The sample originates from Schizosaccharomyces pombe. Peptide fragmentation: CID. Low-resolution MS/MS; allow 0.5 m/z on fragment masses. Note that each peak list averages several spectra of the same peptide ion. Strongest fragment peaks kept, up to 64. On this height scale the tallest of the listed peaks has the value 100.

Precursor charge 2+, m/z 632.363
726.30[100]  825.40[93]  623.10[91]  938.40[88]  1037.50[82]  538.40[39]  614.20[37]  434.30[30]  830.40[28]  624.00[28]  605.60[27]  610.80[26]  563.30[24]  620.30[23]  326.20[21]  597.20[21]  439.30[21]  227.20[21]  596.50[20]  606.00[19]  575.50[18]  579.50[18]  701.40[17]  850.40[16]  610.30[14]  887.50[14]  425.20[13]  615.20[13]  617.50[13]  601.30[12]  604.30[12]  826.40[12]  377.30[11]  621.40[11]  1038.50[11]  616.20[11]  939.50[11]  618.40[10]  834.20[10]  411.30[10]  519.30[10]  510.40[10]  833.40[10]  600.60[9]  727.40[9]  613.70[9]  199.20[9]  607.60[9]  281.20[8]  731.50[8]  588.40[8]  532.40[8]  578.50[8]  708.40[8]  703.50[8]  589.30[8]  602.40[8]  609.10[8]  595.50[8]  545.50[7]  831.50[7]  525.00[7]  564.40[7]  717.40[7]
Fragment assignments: 377.30 (y3 +TEK), 434.30 (y4 +G), 563.30 (y5 +E), 726.30 (y6 +Y), 825.40 (y7 +V), 938.40 (y8 +I), 1037.50 (y9 +V), 519.30 (y9++), 227.20 (b2 +LL), 326.20 (b3 +V), 439.30 (b4 +I), 538.40 (b5 +V), 701.40 (b6 +Y), 830.40 (b7 +E), 887.50 (b8 +G), 708.40 (y6-H2O), 199.20 (a2), 411.30 (a4), 510.40 (a5 or y9-H2O++), 623.10 (precursor-H2O++), 564.40 (y5 isotope), 727.40 (y6 isotope), 826.40 (y7 isotope), 831.50 (b7 isotope), 939.50 (y8 isotope), 1038.50 (y9 isotope)
Interpretation: LLVIVYEGTEK
Confidence in the match: near certain
Close rivals: none close
Modified residues: none; Calculated mass: 1262.7122 Da; Share of listed intensity explained: 61%; Bonds covered: 7 of 10; From protein: Uncharacterized protein C12G12.07c (SPAC12G12.07c, Q09871); Location: 157-167; Organism: Schizosaccharomyces pombe